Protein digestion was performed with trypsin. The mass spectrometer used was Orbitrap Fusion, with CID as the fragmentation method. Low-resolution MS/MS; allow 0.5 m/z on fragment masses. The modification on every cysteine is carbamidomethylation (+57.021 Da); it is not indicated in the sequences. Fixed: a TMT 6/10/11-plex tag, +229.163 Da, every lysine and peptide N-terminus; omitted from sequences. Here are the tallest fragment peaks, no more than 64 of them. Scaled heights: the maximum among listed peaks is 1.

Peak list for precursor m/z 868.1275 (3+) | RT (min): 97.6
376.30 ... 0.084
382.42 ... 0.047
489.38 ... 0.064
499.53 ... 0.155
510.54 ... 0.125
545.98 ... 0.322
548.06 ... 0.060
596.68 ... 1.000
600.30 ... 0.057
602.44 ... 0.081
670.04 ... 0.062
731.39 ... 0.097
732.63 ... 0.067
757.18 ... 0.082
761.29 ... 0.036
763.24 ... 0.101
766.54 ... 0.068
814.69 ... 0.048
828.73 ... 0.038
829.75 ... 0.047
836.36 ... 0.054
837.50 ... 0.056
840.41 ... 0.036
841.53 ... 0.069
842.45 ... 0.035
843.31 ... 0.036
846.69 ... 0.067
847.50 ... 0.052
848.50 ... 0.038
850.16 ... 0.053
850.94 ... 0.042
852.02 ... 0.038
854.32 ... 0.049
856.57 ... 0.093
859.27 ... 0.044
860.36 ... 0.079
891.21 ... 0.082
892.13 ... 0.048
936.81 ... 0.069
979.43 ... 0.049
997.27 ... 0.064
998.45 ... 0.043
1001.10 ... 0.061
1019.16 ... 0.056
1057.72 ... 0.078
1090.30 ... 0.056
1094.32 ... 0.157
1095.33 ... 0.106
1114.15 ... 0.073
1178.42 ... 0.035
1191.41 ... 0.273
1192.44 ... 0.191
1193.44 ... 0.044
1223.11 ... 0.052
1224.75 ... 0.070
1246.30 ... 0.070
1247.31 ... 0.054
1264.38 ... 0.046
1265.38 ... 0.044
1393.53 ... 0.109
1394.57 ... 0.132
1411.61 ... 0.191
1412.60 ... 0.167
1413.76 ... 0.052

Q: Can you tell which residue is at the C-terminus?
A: Lysine, written K.

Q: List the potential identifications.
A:
- QQNYQQASSFPPHEELLK (firm)

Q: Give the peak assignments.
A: y8++ at 596.68; b7++ at 545.98; y8 at 1191.41; b10 at 1411.61; y8 13C at 1192.44; b10 13C at 1412.60; y7 at 1094.32; y6++ or y11-NH3+++ at 499.53; b10-NH3 at 1394.57; b10-H2O at 1393.53; y7 13C at 1095.33; b4 at 763.24; y4 at 731.39; y13++ at 856.57; y1 at 376.30; b5 at 891.21; y11++ at 757.18; y3 at 602.44; y5 at 860.36; y2 at 489.38; y9++ at 670.04; b3 at 600.30; b7 at 1090.30; y6-H2O at 979.43; b5 13C at 892.13; b9 at 1264.38; b9 13C at 1265.38

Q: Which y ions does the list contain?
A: y1, y2, y3, y4, y5, y7, y8, y9, y11 and y13.

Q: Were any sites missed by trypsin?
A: The peptide contains none.

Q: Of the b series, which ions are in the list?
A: b3, b4, b5, b7, b9 and b10.

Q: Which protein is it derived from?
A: Kinectin (KTN1, Q86UP2), residues 982 to 999.